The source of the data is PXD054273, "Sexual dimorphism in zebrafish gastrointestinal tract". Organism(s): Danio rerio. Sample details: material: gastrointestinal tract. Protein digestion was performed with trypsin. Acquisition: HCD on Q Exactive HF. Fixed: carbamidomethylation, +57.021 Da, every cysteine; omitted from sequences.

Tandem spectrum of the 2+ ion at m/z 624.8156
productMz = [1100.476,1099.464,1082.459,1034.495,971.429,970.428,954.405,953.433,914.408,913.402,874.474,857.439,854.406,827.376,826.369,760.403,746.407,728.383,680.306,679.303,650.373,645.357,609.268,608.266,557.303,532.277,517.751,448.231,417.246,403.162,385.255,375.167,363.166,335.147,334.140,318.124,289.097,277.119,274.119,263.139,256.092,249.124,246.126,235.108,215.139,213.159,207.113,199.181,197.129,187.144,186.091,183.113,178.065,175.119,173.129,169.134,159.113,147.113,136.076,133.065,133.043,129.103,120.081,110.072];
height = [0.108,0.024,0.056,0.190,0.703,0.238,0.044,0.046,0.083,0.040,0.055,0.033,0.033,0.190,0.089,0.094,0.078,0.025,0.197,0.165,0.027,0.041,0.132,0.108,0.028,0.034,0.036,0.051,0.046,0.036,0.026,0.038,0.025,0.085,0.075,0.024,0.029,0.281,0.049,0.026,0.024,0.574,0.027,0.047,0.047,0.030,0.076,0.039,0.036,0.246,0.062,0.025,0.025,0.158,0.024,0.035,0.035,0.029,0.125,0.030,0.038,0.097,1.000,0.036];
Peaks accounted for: {"y1+": 175.119, "y3+": 417.246, "y4+": 532.277, "y5+": 645.357, "y6+": 746.407, "y8+": 1034.495, "y8++": 517.751, "b2+": 215.139, "b3+": 375.167, "y7-NH3+": 857.439, "b2-H2O+": 197.129, "a2+": 187.144, "immonium C(cam)": 133.043}
Top candidate: TICQTLDLER (0.99)
Modified residues: only the fixed ones
Formula: C51H89N15O19S
Calculated mass: 1247.6180 Da
Error: -1.1 ppm
Share of listed intensity explained: 16%
Backbone bonds with an ion: 7 of 9
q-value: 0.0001
From protein: Protein DEK isoform X1 (dek, A0AC58HHC0)
Position in protein: 144-153
Protein's organism: Danio rerio
Precursor neutral mass: 1247.617 Da